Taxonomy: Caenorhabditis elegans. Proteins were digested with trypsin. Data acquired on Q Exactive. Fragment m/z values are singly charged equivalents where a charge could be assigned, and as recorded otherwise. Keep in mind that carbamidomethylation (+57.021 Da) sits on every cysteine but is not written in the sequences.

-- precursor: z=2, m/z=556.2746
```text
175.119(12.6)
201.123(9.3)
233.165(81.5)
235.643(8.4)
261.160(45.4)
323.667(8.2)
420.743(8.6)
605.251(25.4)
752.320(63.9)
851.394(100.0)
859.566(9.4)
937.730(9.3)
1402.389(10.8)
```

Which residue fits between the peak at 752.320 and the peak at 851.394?
They sit 99.074 apart, and that matches valine (V) (residue mass 99.068).

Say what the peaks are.
y1+ +R 175.12, y5+ 605.25, y6+ +F 752.32, y7+ +V 851.39, b2+ +FL 261.16, a2+ 233.17

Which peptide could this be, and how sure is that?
{"FLVFDEADR": "99%"}